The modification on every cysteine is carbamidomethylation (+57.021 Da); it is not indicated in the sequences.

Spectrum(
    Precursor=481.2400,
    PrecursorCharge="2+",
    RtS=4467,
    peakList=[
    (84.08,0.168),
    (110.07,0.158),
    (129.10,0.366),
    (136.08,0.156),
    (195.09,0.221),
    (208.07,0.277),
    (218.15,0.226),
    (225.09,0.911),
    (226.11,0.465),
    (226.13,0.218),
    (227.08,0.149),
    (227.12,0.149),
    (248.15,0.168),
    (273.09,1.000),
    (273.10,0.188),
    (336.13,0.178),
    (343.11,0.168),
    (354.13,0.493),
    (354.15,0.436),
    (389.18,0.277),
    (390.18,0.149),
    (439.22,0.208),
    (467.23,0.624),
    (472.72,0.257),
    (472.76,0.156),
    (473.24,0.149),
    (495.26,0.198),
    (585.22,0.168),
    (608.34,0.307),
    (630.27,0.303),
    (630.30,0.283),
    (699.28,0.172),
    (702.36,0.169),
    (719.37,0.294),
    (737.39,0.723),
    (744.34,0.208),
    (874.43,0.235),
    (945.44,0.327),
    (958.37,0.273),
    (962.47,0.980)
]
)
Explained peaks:
110.07  Imm-H
218.15  y2+
225.09  b2+
336.13  b3-H2O+
354.13  b3+
439.22  a4+
467.23  b4+
472.72  prec-NH3++
495.26  y4+
608.34  y5+
630.27  b5+
719.37  y6-H2O+
737.39  y6+
744.34  b6+
874.43  y7+
First choice: SHEIYNKA - 0.99
Modifications: none
Chemical formula: C42H64N12O14
Calculated mass: 960.4665 Da
Error: -1.1 ppm
Explained intensity: 42%
Backbone bonds with an ion: 6 of 7
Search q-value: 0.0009
Neutral mass: 960.465 Da

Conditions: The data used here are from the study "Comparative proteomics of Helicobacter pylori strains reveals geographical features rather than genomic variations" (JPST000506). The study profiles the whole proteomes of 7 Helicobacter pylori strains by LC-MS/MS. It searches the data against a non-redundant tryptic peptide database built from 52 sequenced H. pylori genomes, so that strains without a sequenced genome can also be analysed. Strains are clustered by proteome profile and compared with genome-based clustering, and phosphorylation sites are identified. Recorded for this sample: organism: Helicobacter pylori. Proteins were proteolysed with trypsin.